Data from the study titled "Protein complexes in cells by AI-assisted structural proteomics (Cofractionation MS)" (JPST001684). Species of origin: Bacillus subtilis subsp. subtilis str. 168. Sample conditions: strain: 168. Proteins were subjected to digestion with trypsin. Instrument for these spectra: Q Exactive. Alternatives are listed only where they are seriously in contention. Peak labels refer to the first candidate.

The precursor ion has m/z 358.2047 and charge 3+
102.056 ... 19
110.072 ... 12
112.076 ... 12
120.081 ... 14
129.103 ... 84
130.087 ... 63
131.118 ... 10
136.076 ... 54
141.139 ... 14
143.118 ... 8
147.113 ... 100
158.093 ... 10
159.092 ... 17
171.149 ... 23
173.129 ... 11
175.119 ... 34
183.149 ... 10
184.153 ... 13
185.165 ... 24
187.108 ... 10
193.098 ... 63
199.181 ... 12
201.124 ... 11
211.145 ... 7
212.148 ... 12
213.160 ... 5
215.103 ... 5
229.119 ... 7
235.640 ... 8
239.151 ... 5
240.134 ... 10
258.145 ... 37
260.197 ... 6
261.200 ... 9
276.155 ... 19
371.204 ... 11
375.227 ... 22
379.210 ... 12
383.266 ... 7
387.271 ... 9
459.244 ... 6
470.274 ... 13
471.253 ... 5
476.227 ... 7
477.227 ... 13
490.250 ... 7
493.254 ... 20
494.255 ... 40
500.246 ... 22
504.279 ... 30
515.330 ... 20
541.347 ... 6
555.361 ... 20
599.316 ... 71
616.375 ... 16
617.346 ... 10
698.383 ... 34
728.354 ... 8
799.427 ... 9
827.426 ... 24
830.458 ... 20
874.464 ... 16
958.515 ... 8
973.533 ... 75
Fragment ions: {"147.11": "y1", "276.16": "y2", "375.23": "y3", "490.25": "y4", "874.46": "y7", "973.53": "y8", "470.27": "b4", "235.64": "b4^2", "698.38": "b6", "129.10": "y1-H2O", "130.09": "y1-NH3", "258.15": "y2-H2O", "171.15": "a2", "371.20": "internal VRD", "500.25": "internal RDLD", "102.06": "imm. E"}
Call: VVRDLDVEK (confident)
Molecular formula: C46H81N13O16
Monoisotopic mass: 1071.5924 Da
Share of listed intensity explained: 42%
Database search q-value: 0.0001
Stretches of unproven order: R3-D4